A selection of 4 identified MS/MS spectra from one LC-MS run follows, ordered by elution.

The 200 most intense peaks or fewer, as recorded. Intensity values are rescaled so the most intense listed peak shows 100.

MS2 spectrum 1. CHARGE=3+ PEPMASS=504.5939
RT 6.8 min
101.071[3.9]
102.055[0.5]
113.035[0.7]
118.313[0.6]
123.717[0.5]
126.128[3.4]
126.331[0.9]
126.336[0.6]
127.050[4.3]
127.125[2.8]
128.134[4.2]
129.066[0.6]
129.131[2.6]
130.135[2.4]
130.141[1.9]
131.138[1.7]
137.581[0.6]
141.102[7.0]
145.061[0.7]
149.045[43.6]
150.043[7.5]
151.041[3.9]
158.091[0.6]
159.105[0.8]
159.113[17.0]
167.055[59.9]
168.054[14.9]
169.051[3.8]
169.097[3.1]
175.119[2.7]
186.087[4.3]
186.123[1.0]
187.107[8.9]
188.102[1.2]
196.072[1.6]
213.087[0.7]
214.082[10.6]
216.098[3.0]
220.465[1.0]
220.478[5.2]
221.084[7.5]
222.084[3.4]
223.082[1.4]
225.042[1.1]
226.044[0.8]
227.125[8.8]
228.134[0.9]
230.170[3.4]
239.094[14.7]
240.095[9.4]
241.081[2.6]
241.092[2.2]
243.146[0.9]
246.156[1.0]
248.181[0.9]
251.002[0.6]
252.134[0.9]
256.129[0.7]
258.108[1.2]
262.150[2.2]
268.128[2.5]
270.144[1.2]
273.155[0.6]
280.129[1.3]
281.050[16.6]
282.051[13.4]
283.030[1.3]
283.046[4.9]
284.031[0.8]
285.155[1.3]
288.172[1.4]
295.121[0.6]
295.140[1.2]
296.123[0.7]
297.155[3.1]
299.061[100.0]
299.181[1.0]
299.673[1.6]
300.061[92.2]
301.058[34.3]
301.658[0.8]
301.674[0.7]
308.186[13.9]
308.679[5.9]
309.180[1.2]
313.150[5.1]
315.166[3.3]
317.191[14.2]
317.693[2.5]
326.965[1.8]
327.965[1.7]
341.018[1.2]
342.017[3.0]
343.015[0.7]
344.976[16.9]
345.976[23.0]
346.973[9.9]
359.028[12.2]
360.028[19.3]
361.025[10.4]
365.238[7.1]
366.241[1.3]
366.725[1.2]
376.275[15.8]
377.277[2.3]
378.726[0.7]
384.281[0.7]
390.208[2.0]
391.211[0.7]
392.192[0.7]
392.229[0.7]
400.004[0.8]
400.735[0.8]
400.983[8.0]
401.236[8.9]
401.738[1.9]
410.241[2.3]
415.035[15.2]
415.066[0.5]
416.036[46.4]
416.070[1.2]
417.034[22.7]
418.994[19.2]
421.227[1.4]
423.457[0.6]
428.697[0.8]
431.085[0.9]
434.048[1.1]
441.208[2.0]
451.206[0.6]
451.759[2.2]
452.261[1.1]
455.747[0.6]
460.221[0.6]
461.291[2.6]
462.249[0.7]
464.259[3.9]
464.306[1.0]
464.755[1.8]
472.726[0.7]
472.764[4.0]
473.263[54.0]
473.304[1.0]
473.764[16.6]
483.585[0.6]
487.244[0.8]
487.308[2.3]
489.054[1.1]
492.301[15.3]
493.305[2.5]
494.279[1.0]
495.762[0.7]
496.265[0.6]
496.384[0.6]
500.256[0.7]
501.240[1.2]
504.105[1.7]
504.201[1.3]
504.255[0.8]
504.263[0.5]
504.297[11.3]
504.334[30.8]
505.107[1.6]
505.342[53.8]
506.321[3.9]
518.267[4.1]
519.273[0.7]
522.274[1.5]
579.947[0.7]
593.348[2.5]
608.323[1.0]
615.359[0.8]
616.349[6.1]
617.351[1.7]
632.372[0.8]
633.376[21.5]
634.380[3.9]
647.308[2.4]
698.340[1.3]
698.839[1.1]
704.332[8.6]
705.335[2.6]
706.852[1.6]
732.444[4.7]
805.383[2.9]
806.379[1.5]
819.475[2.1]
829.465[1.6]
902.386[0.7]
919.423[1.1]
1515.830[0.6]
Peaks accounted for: imm Q at 101.071 | imm E at 102.055 | tag reporter at 126.128 | tag reporter at 127.125 | tag reporter at 128.134 | tag reporter at 129.131 | tag reporter at 130.135 | tag reporter at 130.141 | tag reporter at 131.138 | y1-NH3 at 158.091 | y1 at 175.119 | intact tag at 230.170 | y2 at 262.150 | y3 at 390.208 | y3 isotope at 391.211 | y8-H2O++ at 451.206 | a2 at 464.306 | b2 at 492.301 | b2 isotope at 493.305 | y4-H2O at 500.256 | y4-NH3 at 501.240 | y4 at 518.267 | y4 isotope at 519.273 | b3 at 593.348 | y5 at 647.308 | y6 at 704.332 | y6 isotope at 705.335 | y7 at 805.383 | y7 isotope at 806.379 | y8-NH3 at 902.386 | y8 at 919.423
Best candidate: [+229.1629]-VYTNTGEQQSR, 90%
PTMs: a TMT 6/10/11-plex tag on the N-terminus; Elemental formula: C60[13C]4H103N18[15N]O23; Monoisotopic mass: 1510.7579 Da; Precursor mass error: +1.3 ppm; Bonds covered: 9 of 10; Observed mass: 1510.760 Da

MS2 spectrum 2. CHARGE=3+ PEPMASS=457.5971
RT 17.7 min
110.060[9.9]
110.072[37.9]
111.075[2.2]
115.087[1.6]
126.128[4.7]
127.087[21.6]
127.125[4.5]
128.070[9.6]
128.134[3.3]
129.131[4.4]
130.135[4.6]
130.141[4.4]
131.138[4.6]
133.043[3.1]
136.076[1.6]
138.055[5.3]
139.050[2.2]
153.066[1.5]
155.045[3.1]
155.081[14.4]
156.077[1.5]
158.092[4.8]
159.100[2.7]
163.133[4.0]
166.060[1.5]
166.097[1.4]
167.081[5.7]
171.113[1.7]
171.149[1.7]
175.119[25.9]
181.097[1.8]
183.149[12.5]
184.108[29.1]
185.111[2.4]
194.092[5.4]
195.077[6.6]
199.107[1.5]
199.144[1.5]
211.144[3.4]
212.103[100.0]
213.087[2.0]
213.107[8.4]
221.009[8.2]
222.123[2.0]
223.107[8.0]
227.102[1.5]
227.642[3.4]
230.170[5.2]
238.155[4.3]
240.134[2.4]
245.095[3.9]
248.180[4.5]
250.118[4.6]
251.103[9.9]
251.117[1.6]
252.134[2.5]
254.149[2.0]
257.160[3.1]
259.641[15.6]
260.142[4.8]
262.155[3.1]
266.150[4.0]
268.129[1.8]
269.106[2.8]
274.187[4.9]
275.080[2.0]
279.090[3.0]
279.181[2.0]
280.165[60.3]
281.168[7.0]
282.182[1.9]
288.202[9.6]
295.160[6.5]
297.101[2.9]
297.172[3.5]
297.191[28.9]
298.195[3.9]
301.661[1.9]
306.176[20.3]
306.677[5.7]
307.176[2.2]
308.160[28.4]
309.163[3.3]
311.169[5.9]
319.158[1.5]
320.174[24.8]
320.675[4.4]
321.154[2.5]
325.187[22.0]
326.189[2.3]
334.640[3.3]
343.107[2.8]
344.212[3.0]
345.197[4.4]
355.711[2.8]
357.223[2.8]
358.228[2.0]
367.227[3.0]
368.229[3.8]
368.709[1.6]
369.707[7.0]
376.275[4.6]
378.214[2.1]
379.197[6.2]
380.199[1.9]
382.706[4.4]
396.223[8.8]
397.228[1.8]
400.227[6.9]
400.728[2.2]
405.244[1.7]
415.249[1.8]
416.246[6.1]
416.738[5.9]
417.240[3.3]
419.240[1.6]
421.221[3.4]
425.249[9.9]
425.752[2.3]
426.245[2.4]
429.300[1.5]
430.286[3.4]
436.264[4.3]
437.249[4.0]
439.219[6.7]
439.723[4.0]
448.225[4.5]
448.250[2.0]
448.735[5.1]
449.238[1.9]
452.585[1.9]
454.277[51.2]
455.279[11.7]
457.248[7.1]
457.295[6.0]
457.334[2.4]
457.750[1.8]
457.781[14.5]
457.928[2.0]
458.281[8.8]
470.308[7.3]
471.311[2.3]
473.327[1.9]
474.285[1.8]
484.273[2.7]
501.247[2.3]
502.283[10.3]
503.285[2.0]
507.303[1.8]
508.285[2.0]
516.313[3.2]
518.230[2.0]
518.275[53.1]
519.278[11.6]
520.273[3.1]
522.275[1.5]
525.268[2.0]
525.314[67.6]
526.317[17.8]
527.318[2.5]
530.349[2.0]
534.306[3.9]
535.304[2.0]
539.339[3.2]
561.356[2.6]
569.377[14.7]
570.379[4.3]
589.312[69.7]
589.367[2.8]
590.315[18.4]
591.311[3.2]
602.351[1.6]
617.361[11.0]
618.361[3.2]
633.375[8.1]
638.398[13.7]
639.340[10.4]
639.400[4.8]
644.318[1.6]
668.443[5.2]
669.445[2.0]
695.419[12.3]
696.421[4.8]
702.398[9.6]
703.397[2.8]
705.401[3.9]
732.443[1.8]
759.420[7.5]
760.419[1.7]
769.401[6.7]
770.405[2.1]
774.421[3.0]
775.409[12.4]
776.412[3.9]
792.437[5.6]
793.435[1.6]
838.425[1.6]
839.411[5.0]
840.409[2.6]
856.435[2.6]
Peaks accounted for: imm H at 110.072 | imm H isotope at 111.075 | tag reporter at 126.128 | tag reporter at 127.125 | tag reporter at 128.134 | tag reporter at 129.131 | tag reporter at 130.135 | tag reporter at 130.141 | tag reporter at 131.138 | y1-NH3 at 158.092 | y1 at 175.119 | intact tag at 230.170 | y2-NH3 at 257.160 | y2 at 274.187 | b4-H2O++ at 311.169 | b4++ at 320.174 | b4++ isotope at 320.675 | y3-CH4SO at 357.223 | b5++ at 369.707 | b2 at 415.249 | b6++ at 419.240 | y3 at 421.221 | precursor-CH4SO+++ at 436.264 | y4-CH4SO at 470.308 | y4-CH4SO isotope at 471.311 | a3 at 474.285 | b3-H2O at 484.273 | b3 at 502.283 | b3 isotope at 503.285 | y4 at 534.306 | y4 isotope at 535.304 | y5-CH4SO at 569.377 | y5-CH4SO isotope at 570.379 | y5 at 633.375 | b4 at 639.340 | y6-CH4SO at 668.443 | y6-CH4SO isotope at 669.445 | y6 at 732.443
Best candidate: [+229.1629]-QGSHVVLM[+15.9949]VR, 90%
PTMs: a TMT 6/10/11-plex tag on the N-terminus and oxidation on M8; Elemental formula: C56[13C]4H104N17[15N]O16S; Monoisotopic mass: 1369.7703 Da; Precursor mass error: -0.6 ppm; Bonds covered: 8 of 9; Taxon: Oceanidesulfovibrio marinus; Observed mass: 1369.769 Da

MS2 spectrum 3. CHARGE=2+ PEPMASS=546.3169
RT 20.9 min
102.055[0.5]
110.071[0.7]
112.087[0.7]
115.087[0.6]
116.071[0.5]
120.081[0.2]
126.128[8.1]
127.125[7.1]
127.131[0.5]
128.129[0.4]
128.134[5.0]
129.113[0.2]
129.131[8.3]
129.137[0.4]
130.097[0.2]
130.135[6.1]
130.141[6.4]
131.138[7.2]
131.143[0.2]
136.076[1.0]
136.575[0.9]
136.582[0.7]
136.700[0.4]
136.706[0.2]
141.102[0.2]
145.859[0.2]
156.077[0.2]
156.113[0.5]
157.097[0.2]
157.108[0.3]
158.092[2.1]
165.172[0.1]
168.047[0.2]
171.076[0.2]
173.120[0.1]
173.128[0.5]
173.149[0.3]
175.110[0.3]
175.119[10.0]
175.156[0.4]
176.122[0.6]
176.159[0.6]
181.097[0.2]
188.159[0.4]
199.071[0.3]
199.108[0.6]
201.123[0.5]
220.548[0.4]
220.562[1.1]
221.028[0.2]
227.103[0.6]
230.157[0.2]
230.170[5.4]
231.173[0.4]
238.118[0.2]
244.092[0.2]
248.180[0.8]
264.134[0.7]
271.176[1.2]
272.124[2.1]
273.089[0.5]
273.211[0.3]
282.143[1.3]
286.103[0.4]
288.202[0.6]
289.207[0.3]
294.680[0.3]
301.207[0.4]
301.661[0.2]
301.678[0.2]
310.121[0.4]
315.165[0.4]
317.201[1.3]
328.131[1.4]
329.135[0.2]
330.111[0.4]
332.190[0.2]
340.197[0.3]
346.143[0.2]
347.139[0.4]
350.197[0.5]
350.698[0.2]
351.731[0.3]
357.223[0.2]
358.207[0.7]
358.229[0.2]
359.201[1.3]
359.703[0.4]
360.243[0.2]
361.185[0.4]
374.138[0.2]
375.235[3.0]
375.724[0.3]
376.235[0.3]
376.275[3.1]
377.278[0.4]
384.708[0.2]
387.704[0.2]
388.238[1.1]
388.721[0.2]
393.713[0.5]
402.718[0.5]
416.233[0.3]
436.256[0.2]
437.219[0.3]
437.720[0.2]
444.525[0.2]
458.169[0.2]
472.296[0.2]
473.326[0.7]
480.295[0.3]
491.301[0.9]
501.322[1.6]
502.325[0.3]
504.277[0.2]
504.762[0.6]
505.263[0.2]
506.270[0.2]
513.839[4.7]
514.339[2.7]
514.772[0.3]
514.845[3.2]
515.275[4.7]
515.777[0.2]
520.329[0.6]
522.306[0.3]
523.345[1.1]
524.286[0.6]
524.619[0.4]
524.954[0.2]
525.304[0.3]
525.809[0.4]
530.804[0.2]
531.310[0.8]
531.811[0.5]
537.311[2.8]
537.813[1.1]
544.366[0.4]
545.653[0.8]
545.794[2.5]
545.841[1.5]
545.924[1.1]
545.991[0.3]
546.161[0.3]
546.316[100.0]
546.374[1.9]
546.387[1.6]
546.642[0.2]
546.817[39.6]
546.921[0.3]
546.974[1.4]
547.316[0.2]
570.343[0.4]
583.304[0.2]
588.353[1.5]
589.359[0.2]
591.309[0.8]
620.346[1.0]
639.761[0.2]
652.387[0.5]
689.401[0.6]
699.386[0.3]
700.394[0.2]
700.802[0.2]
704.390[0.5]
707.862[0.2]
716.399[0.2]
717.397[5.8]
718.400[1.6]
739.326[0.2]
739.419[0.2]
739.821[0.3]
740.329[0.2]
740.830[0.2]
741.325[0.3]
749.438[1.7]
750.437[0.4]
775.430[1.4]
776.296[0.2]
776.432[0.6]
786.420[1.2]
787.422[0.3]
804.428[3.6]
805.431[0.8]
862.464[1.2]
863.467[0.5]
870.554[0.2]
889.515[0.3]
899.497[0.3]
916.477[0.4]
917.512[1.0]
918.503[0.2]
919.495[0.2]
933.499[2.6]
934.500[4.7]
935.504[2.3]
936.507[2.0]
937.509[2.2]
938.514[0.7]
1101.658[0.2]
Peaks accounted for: imm E at 102.055 | imm R-NH3 at 112.087 | tag reporter at 126.128 | tag reporter at 127.125 | tag reporter at 127.131 | tag reporter at 128.129 | tag reporter at 128.134 | imm R at 129.113 | tag reporter at 129.131 | tag reporter at 129.137 | tag reporter at 130.135 | tag reporter at 130.141 | tag reporter at 131.138 | tag reporter at 131.143 | y1-H2O at 157.108 | y1-NH3 at 158.092 | y1 at 175.119 | y1 isotope at 176.122 | intact tag at 230.170 | intact tag isotope at 231.173 | y2-NH3 at 271.176 | y2 at 288.202 | b1 at 317.201 | y3-H2O at 357.223 | y3-NH3 at 358.207 | a2 at 360.243 | y3 at 375.235 | y3 isotope at 376.235 | b2 at 388.238 | a3 at 473.326 | b3 at 501.322 | b3 isotope at 502.325 | y4 at 504.277 | precursor-H2O++ at 537.311 | precursor-H2O++ isotope at 537.813 | precursor++ at 546.316 | b4-H2O at 570.343 | b4 at 588.353 | b4 isotope at 589.359 | y5 at 591.309 | a5 at 689.401 | b5-H2O at 699.386 | b5-H2O isotope at 700.394 | y6 at 704.390 | b5 at 717.397 | b5 isotope at 718.400 | y7 at 775.430 | a6 at 776.432 | b6-H2O at 786.420 | b6-H2O isotope at 787.422 | b6 at 804.428 | b6 isotope at 805.431 | a7 at 889.515 | b7-H2O at 899.497 | b7 at 917.512
Best candidate: [+229.1629]-SALSESLR, 99%
PTMs: a TMT 6/10/11-plex tag on the N-terminus; Elemental formula: C43[13C]4H83N12[15N]O16; Monoisotopic mass: 1090.6185 Da; Precursor mass error: +0.7 ppm; Bonds covered: 7 of 7; Taxon: Oceanidesulfovibrio marinus; Observed mass: 1090.619 Da

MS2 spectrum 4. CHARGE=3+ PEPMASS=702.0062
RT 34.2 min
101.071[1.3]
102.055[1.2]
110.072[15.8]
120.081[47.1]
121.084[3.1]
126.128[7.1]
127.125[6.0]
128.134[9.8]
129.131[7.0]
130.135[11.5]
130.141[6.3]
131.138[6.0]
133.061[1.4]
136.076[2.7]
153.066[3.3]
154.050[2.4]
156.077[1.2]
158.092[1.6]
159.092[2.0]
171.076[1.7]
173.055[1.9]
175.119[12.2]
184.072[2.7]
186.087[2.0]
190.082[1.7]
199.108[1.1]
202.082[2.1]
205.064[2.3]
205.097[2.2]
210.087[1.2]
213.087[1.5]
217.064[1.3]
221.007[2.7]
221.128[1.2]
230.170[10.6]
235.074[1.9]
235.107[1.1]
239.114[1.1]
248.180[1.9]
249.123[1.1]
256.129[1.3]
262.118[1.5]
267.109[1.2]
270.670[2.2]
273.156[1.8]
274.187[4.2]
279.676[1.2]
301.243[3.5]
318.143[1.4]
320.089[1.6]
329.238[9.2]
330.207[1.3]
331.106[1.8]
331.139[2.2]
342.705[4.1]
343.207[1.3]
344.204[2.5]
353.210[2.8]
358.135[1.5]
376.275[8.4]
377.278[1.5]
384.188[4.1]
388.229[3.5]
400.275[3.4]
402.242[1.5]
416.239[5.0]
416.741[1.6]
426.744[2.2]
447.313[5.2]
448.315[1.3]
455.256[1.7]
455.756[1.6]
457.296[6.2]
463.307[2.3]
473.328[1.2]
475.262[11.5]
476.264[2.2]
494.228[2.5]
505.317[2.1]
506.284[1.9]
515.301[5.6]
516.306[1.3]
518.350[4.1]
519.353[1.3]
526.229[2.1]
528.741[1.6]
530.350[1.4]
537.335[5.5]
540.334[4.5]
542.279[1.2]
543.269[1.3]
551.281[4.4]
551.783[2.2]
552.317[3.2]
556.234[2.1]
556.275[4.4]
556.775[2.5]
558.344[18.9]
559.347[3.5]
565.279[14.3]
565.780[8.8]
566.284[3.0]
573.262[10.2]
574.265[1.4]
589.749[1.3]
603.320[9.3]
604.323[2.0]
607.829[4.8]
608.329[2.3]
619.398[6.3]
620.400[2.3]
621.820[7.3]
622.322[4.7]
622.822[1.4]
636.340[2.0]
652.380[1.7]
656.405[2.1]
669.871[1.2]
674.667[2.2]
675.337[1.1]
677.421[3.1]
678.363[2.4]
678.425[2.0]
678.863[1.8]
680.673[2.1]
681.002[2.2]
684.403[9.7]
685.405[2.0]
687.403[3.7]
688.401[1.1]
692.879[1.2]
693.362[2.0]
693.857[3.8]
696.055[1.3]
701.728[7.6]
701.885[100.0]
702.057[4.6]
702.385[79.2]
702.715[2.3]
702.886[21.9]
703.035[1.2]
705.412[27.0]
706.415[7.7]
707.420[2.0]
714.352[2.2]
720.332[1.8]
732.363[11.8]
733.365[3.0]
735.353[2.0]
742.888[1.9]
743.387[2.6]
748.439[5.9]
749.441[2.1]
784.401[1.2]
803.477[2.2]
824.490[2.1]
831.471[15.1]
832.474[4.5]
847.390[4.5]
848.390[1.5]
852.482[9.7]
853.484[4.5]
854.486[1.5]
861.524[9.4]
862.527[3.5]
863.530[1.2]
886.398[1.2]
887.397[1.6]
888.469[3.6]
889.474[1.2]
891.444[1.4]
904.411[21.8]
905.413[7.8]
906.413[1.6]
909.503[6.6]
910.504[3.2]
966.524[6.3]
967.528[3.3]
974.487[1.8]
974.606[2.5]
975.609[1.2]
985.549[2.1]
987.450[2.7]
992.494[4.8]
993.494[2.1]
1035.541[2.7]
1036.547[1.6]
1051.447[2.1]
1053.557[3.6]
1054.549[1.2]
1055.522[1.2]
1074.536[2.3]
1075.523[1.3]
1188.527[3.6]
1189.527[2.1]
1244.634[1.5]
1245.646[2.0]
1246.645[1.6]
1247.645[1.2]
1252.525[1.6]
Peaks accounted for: imm Q at 101.071 | imm E at 102.055 | imm F at 120.081 | imm F isotope at 121.084 | tag reporter at 126.128 | tag reporter at 127.125 | tag reporter at 128.134 | tag reporter at 129.131 | tag reporter at 130.135 | tag reporter at 130.141 | tag reporter at 131.138 | y1-NH3 at 158.092 | int. GD at 173.055 | y1 at 175.119 | int. SN-H2O at 184.072 | int. SN at 202.082 | int. M[+15.9949]G at 205.064 | int. FG at 205.097 | int. SM[+15.9949]-H2O at 217.064 | int. TF-CO at 221.128 | intact tag at 230.170 | int. SM[+15.9949] at 235.074 | int. TF at 249.123 | int. FGG at 262.118 | y2 at 274.187 | a1 at 301.243 | int. M[+15.9949]GD at 320.089 | b1 at 329.238 | y3 at 388.229 | b2 at 457.296 | y4 at 475.262 | y4 isotope at 476.264 | y9-CH4SO++ at 494.228 | y9++ at 526.229 | a3 at 530.350 | b3-H2O at 540.334 | b3 at 558.344 | b3 isotope at 559.347 | y5 at 603.320 | y5 isotope at 604.323 | a4 at 677.421 | a4 isotope at 678.425 | precursor-CH4SO+++ at 680.673 | precursor-CH4SO+++ isotope at 681.002 | b4-H2O at 687.403 | b4-H2O isotope at 688.401 | b4 at 705.412 | b4 isotope at 706.415 | b4 2nd isotope at 707.420 | y6-H2O at 714.352 | y6 at 732.363 | y6 isotope at 733.365 | a5 at 824.490 | y7 at 847.390 | y7 isotope at 848.390 | b5 at 852.482 | b5 isotope at 853.484 | b5 2nd isotope at 854.486 | y8-H2O at 886.398 | y8 at 904.411 | y8 isotope at 905.413 | y8 2nd isotope at 906.413 | b6 at 909.503 | b6 isotope at 910.504 | b7 at 966.524 | b7 isotope at 967.528 | y9-CH4SO at 987.450 | b8-H2O at 1035.541 | b8-H2O isotope at 1036.547 | y9 at 1051.447 | b8 at 1053.557 | y12-CH4SO at 1188.527 | y12-CH4SO isotope at 1189.527 | y12 at 1252.525
Best candidate: [+229.1629]-VQTFFGGSM[+15.9949]GDEQSNVR, 99%
PTMs: a TMT 6/10/11-plex tag on the N-terminus and oxidation on M9; Elemental formula: C86[13C]4H139N24[15N]O31S; Monoisotopic mass: 2102.9894 Da; Precursor mass error: +3.5 ppm; Bonds covered: 16 of 16; Observed mass: 2102.997 Da
Likely interfering peptide: [+229.1629]-VADISQAAWGR (2+), giving b2 at 400.275 | b3 at 515.301 | y8 at 888.469 | b8 at 985.549 | y10 at 1074.536

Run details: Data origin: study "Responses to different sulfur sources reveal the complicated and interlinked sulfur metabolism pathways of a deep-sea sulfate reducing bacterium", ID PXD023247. The material is from Oceanidesulfovibrio marinus. Sample details: run type: fraction series; strain: CS1; material: cells. Proteins were subjected to digestion with trypsin. MS2 spectra: HCD, acquired on Q Exactive Plus.